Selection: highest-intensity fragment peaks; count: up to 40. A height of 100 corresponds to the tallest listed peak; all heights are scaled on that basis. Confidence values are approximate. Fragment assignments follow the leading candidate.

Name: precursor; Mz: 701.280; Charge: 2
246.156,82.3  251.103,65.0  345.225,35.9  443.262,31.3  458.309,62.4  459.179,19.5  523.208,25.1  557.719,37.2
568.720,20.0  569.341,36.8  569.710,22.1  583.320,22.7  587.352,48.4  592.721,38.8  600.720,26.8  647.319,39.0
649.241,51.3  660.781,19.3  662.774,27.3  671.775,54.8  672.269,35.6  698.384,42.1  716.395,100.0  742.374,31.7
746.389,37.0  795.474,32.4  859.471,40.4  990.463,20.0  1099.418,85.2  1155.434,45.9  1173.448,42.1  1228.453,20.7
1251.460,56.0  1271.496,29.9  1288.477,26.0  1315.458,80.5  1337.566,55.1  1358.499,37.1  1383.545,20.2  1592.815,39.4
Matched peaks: 246.16 -> y2 +AR; 345.23 -> y3 +V; 458.31 -> y4 +L; 587.35 -> y5 +E; 716.40 -> y6 +E; 1173.45 -> y9 +E[+52.9115]QM[+15.9949]; 1288.48 -> y10 +D; 569.34 -> y5-H2O; 698.38 -> y6-H2O; 1155.43 -> y9-H2O
Suggested sequence: LDEQM[+15.9949]EELVAR, carrying an iron(III) ion in place of three protons (+52.911 Da) at an undetermined site, 90%
Species: Saccharomyces cerevisiae

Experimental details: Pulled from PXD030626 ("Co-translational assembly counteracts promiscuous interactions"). The origin of the sample is Saccharomyces cerevisiae. Sample details: material: affinity pull-down eluate. The enzyme used for digestion was trypsin. Spectrometer: Orbitrap Fusion Lumos. Note that fragments of known charge are reported as if singly charged.